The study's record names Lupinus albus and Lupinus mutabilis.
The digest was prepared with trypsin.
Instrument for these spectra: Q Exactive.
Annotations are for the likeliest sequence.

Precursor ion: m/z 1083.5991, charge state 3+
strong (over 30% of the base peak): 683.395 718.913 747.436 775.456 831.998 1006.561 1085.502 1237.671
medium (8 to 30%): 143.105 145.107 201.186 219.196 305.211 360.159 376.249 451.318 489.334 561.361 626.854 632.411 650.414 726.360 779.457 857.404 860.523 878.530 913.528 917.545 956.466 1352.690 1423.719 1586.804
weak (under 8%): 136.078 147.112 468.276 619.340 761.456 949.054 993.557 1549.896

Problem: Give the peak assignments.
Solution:
* 451.318 = y1
* 650.414 = y3
* 779.457 = y4
* 878.530 = y5
* 993.557 = y6
* 1237.671 = y8
* 619.340 = y8++
* 1352.690 = y9
* 1586.804 = y11
* 626.854 = b5++
* 683.395 = b6++
* 718.913 = b7++
* 1549.896 = b8
* 775.456 = b8++
* 831.998 = b9++
* 913.528 = b10++
* 949.054 = b11++
* 1006.561 = b12++
* 305.211 = whole tag

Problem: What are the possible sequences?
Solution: (+304.21)-QK(+304.21)EEELALLYADPFDVEAQK(+304.21)
Chance of being right: 0.99

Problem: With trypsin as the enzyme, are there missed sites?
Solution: Number missed: 1, directly after K2.